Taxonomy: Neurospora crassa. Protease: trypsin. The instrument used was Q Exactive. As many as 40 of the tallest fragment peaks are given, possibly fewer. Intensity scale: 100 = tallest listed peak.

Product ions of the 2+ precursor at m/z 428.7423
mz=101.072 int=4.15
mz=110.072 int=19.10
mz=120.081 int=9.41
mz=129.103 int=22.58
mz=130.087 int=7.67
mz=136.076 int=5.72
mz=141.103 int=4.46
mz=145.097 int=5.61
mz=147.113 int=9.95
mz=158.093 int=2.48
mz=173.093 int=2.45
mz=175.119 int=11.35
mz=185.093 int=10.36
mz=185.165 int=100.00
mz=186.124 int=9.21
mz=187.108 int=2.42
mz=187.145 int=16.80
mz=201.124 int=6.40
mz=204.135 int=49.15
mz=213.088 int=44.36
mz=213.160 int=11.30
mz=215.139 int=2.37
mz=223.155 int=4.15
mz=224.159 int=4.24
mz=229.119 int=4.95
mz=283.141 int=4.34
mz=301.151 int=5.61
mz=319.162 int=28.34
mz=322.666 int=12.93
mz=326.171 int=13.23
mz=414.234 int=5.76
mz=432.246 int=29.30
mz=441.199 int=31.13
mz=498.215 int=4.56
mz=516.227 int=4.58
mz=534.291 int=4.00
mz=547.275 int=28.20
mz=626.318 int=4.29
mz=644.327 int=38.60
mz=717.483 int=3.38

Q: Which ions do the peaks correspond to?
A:
147.113 → y1 +K
204.135 → y2 +G
319.162 → y3 +N[+0.9840]
432.246 → y4 +L
547.275 → y5 +D
644.327 → y6 +P
322.666 → y6++
213.160 → b2 +VI
129.103 → y1-H2O
130.087 → y1-NH3
186.124 → y2-H2O
187.108 → y2-NH3
301.151 → y3-H2O
414.234 → y4-H2O
626.318 → y6-H2O
185.165 → a2
185.093 → internal-PD-CO
201.124 → internal-DL-CO
213.088 → internal-PD
229.119 → internal-DL
326.171 → internal-IPD
441.199 → internal-PDLN[+0.9840]

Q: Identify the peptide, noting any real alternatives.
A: VIPDLN[+0.9840]GK
Reliability: 99%

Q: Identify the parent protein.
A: Glyceraldehyde-3-phosphate dehydrogenase (gpd-1, P54118), residues 219 to 226.